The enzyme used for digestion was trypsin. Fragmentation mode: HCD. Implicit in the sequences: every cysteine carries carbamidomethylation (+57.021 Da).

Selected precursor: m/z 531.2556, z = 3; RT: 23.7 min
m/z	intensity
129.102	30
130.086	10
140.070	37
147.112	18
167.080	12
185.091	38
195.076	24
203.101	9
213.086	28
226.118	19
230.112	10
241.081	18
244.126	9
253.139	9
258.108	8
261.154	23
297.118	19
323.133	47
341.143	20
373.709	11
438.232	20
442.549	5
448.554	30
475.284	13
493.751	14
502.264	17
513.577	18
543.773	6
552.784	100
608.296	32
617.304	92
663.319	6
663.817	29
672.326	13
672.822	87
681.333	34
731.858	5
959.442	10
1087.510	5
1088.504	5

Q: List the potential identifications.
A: ETQETQERDTLNK - confident, 99%

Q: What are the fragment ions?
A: 129.102 [y1-H2O], 130.086 [y1-NH3], 147.112 [y1], 203.101 [a2], 213.086 [b2-H2O], 230.112 [TQ internal], 244.126 [y2-NH3], 258.108 [QE internal], 261.154 [y2], 341.143 [b3-H2O], 373.709 [y6++], 438.232 [y7++], 475.284 [y4], 493.751 [y8-NH3++], 502.264 [y8++], 543.773 [y9-H2O++], 552.784 [y9++], 608.296 [y10-H2O++], 617.304 [y10++], 672.326 [y11-H2O++], 672.822 [y11-NH3++], 681.333 [y11++], 731.858 [y12++]